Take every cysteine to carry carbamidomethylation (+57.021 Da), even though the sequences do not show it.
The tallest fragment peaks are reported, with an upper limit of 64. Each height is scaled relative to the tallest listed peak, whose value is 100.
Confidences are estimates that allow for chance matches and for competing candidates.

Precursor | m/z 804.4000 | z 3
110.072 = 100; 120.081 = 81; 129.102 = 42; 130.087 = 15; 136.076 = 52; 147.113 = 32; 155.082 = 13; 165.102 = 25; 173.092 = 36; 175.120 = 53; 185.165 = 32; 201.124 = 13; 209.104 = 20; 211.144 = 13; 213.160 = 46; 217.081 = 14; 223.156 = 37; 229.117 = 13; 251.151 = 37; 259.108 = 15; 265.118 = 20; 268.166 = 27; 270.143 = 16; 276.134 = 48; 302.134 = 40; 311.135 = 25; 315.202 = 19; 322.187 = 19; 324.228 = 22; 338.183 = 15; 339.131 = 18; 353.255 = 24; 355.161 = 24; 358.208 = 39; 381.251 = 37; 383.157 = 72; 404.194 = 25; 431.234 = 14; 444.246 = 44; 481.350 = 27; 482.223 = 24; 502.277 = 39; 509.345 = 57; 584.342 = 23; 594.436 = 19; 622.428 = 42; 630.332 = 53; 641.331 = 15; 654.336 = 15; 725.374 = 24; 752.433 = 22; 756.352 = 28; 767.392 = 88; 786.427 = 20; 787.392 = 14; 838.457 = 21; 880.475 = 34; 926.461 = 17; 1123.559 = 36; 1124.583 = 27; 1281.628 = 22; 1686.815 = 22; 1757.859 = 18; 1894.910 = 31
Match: FQQLHALYESAGGELHQAQQR - 0.99
Mods: none
Molecular formula: C105H159N33O33
Error: +0.2 ppm
Bond coverage: 14 of 20
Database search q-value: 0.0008
Measured neutral mass: 2410.178 Da
Order not fixed by the main ion series: F1-Q2, Y8-E9, S10-A11, G12-E14
Fragment matches:
  110.072 immonium H
  120.081 immonium F
  136.076 immonium Y
  175.120 y1
  209.104 internal HA
  217.081 internal ES
  223.156 internal LH-28
  251.151 internal LH
  259.108 b2-17
  276.134 b2
  322.187 internal LHA
  404.194 b3
  431.234 y3
  502.277 y4
  630.332 y5
  654.336 b5
  725.374 b6
  767.392 y6
  838.457 b7
  880.475 y7
  1123.559 y10
  1281.628 y12
  1686.815 y15
  1757.859 y16
  1894.910 y17

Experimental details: Organisms in this study: Spodoptera frugiperda and Trichoplusia ni. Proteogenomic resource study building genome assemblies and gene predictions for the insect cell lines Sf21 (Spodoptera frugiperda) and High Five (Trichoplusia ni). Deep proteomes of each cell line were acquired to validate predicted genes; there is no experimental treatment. Sample details: strain: Sf21; material: cells; extract: tryptic peptides, high pH reversed-phase prefractionated; method: MaxQuant Andromeda peak list, HCD FTMS. Enzymatic digestion was performed using trypsin. Fragments with a clear isotope pattern were recalculated as singly charged ions.